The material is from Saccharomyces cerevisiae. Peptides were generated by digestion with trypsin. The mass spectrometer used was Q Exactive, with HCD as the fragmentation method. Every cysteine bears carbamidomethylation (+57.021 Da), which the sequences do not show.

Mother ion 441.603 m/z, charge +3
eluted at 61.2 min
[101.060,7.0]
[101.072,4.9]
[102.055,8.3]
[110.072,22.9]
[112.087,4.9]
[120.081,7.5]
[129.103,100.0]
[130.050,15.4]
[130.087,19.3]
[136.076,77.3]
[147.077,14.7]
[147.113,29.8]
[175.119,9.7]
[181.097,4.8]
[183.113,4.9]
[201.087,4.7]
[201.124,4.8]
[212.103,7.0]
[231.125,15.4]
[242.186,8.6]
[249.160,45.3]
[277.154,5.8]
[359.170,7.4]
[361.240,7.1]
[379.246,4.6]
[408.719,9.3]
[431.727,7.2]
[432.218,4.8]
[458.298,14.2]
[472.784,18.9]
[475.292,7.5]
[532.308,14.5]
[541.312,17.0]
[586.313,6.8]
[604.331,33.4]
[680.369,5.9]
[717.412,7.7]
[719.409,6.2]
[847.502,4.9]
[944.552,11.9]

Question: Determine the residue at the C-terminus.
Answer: K = lysine.

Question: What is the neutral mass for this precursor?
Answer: Taking the proton mass 1.00728 off the m/z and then multiplying by 3 gives 1321.787 Da.

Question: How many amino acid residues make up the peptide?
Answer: 11 residues in total.

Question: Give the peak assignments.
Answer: H immonium at 110.072, F immonium at 120.081, y1-H2O at 129.103, y1-NH3 at 130.087, y1 at 147.113, b2 at 242.186, PNF internal at 359.170, y3 at 361.240, b3 at 379.246, y4 at 458.298, y8^2 at 472.784, b9^2 at 532.308, y9^2 at 541.312, y7 at 847.502, y8 at 944.552

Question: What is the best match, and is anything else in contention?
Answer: LKHPNFKPTLK
P(correct): 99%

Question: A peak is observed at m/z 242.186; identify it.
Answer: The ion b2 gives the peak at m/z 242.186; it corresponds to the first 2 residues (LK), charge 1+.

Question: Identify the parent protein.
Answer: C-1-tetrahydrofolate synthase, mitochondrial (MIS1, P09440), residues 60 to 70.

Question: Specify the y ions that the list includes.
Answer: y1, y3, y4, y7, y8 and y9.

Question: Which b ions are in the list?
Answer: b2, b3 and b9.